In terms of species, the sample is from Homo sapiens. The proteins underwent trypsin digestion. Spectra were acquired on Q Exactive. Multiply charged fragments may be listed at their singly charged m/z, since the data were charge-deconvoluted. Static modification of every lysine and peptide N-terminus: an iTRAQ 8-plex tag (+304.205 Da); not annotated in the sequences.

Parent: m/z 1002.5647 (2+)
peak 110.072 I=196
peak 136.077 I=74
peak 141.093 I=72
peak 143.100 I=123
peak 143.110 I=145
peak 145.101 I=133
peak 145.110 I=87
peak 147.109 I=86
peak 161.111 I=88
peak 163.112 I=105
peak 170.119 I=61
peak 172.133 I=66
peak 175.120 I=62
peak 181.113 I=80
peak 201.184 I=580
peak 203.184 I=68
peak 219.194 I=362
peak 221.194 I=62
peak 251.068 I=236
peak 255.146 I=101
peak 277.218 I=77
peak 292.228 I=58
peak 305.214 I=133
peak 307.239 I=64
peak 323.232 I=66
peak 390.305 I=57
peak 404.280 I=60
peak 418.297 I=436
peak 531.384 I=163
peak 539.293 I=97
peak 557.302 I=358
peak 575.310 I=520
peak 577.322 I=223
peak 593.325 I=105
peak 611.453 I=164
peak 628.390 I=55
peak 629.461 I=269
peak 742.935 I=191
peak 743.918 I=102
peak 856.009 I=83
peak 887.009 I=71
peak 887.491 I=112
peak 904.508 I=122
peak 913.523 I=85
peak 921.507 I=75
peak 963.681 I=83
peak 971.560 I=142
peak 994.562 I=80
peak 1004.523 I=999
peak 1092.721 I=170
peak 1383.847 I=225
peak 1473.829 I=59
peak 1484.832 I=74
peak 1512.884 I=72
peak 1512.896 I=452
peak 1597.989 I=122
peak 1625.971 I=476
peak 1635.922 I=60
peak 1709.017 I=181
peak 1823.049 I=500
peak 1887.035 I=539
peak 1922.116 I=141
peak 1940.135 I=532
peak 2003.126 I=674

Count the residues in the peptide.
Its length is 11 residues.

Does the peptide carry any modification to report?
Yep: oxidation on M9.

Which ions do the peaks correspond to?
136.077  imm Y
305.214  intact tag
390.305  a1+
418.297  b1+
531.384  b2+
628.390  b5++
887.009  b9++
963.681  b3+
1092.721  b4+
1383.847  b6+
1512.884  b7+
1625.971  b8+
1709.017  b9-CH4SO+
1823.049  b10-CH4SO+
1887.035  b10+

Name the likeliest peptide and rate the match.
LLKEYQELM(ox)NV
Certainty: 99%

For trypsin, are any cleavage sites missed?
1 left uncut: after K3.

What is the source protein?
Keratin, type II cytoskeletal 6A (KRT6A, P02538), residues 444 to 454; number of other genes with the same peptide: 2.

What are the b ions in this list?
b1, b2, b3, b4, b5, b6, b7, b8, b9 and b10.

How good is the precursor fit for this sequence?
With a calculated m/z of 1002.5684, the error comes to -3.7 ppm.